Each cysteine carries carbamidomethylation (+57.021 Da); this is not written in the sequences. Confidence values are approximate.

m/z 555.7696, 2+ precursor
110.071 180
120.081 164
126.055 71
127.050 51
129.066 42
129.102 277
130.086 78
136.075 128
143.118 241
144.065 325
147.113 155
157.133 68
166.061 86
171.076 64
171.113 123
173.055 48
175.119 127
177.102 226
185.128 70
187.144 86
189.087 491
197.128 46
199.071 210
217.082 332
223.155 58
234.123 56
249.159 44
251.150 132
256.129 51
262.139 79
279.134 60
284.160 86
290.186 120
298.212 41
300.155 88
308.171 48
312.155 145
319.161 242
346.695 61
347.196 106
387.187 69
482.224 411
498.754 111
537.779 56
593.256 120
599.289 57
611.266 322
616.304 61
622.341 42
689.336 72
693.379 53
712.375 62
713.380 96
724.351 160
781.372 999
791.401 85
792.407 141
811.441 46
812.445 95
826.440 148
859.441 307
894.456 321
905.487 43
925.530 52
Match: DTLGIEYGDK
Match probability: 99%
Not ruled out: none
Mods: none
Elemental formula: C48H75N11O19
Precursor error: +0.5 ppm
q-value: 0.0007
Neutral mass: 1109.525 Da
Order taken from the database: D1-T2
Peak labels: 147.113 = y_1 +K | 262.139 = y_2 +D | 319.161 = y_3 +G | 482.224 = y_4 +Y | 611.266 = y_5 +E | 724.351 = y_6 +I | 781.372 = y_7 +G | 894.456 = y_8 +L | 217.082 = b_2 +DT | 387.187 = b_4 +LG | 129.102 = y_1-H2O | 130.086 = y_1-NH3 | 593.256 = y_5-H2O | 199.071 = b_2-H2O | 312.155 = b_3-H2O | 189.087 = a_2 | 143.118 = int(LG-CO) | 171.113 = int(LG) | 173.055 = int(GD) | 300.155 = int(GIE) | 136.075 = Y immonium

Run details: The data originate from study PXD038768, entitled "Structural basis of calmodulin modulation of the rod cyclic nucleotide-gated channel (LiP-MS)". The sample material stems from Bos taurus. Conditions of this sample: material: rod outer segment membranes. The proteins underwent trypsin digestion. Mass spectrometer: Orbitrap Exploris 480. Fragmentation method: HCD.